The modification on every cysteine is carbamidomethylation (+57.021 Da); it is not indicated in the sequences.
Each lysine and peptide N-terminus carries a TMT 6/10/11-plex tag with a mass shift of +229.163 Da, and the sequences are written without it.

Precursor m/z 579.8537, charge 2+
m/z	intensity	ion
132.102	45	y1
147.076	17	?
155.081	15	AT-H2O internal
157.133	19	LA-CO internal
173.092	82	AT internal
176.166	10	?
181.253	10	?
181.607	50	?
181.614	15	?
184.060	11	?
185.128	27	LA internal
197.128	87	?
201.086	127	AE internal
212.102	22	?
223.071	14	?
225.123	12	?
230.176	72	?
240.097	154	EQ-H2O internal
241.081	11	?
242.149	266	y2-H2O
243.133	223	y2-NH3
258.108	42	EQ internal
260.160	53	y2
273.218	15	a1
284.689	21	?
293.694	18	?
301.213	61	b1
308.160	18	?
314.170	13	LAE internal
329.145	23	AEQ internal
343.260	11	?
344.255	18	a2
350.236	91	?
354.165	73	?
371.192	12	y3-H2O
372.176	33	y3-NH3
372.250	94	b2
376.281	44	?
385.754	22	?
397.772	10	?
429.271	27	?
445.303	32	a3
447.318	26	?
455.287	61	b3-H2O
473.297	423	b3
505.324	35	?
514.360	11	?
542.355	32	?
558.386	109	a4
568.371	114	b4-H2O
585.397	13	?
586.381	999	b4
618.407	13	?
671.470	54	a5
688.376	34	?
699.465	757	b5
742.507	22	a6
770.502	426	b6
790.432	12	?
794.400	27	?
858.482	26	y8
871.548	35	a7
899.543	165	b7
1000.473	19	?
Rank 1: AATILAEQL, near certain
Formula: C49[13C]4H92N11[15N]O16
Calculated monoisotopic mass: 1157.6859 Da
Share of listed intensity explained: 84%
Bonds covered: 8 of 8
Organism: Escherichia coli
Neutral mass: 1157.693 Da
Residues whose order the peaks leave open: none

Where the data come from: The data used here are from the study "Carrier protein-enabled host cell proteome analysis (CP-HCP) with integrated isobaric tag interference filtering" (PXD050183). The specimen is from Escherichia coli. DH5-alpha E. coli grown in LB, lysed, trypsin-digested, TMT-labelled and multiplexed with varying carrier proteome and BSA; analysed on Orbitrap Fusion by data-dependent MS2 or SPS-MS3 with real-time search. Enzyme used for proteolysis: trypsin. Tandem mass spectra were obtained on Orbitrap Fusion by means of HCD fragmentation.